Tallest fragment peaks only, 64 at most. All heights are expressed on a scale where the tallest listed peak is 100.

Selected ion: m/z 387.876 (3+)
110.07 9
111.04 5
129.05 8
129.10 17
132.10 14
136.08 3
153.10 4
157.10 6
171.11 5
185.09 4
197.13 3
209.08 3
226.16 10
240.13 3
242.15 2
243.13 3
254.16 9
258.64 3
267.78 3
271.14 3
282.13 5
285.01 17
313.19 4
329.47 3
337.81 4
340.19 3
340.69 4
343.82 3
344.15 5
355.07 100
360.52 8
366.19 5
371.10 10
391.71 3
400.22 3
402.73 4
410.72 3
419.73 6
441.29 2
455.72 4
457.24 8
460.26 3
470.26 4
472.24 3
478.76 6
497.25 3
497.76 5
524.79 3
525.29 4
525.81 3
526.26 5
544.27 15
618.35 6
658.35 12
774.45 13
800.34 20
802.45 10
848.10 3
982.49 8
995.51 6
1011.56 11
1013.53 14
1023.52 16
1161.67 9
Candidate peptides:
1. SPKSGSPKSSSL, 90%
Elemental formula: C48H84N14O19
Theoretical neutral mass: 1160.6037 Da
Matched intensity: 15%
Bond coverage: 7 of 11
Source protein: SH3 and PX domain-containing protein 2A (SH3PXD2A, Q5TCZ1)
Species: Homo sapiens
Peak annotations:
mz,ion
132.10,y1 +L
618.35,y6
185.09,b2 +SP
313.19,b3 +K
157.10,b3++
400.22,b4 +S
457.24,b5 +G
544.27,b6 +S
472.24,b10++
526.26,b6-H2O
419.73,b9-H2O++

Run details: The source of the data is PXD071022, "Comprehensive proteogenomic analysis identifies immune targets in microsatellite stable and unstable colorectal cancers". Source species: Homo sapiens. Recorded for this sample: material: primary tumor tissue (colon); clinical group: colorectal adenocarcinoma; extract: HLA class I peptides (W6/32 immunoprecipitation). Sample preparation did not include digestion with a protease. The mass spectrometer was Orbitrap Ascend.